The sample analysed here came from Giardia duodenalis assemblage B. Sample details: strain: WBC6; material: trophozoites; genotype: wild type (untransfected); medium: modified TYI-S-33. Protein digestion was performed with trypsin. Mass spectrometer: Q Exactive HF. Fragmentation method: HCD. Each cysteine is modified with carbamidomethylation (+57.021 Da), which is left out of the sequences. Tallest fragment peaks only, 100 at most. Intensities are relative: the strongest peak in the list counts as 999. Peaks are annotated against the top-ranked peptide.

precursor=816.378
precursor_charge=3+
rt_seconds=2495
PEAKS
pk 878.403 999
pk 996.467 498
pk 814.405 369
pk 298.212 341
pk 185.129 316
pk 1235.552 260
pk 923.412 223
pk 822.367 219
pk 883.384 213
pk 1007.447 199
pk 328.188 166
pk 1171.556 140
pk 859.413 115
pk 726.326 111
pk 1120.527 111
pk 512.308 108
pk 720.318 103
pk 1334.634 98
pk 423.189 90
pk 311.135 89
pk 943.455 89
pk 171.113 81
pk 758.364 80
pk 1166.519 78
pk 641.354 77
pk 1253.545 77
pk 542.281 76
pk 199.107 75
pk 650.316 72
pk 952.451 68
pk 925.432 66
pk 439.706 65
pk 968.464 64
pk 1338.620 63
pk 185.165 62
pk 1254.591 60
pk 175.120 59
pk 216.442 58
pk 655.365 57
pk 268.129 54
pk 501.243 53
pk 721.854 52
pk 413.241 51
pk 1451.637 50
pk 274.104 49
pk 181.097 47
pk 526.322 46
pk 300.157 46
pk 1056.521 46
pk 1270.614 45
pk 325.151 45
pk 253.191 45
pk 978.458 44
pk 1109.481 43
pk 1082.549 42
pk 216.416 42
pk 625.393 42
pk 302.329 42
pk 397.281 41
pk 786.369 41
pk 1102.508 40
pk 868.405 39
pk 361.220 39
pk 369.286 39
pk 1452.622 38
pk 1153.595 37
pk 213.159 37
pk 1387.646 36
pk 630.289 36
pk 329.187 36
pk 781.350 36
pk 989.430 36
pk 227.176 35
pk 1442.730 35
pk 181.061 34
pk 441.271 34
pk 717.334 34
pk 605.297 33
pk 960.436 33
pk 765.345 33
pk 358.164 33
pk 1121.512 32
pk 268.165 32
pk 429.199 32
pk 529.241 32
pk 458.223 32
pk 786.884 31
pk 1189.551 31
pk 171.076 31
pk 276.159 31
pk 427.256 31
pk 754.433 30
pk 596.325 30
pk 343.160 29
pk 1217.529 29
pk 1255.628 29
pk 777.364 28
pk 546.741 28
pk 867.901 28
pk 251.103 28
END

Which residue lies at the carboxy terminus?
K = lysine.

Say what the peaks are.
{"276.159": "y2 +EK", "423.189": "y3 +M[+15.9949]", "650.316": "y5 +NI", "765.345": "y6 +D", "822.367": "y7 +G", "923.412": "y8 +T", "1109.481": "y9 +W", "1166.519": "y10 +G", "1253.545": "y11 +S", "1451.637": "y13 +PT", "726.326": "y13 2+", "458.223": "b4", "605.297": "b5 +F", "720.318": "b6 +D", "883.384": "b7 +Y", "996.467": "b8 +I", "1338.620": "b12", "758.364": "y7-CH4SO", "859.413": "y8-CH4SO", "546.741": "y9-NH3 2+", "1102.508": "y10-CH4SO", "1189.551": "y11-CH4SO", "1387.646": "y13-CH4SO", "978.458": "b8-H2O", "274.104": "int. TGD", "343.160": "int. DNI", "529.241": "int. PTSGW", "630.289": "int. PTSGWT"}

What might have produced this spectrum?
KAEEFDYIPTSGWTGDNIM[+15.9949]EK
P(correct): 99%

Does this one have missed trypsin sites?
The sequence shows 1: after K1.

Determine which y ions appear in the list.
y2, y3, y5, y6, y7, y8, y9, y10, y11 and y13.

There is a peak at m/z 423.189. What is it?
For m/z 423.189, the assignment is y3: the last 3 residues (MEK), charge 1+.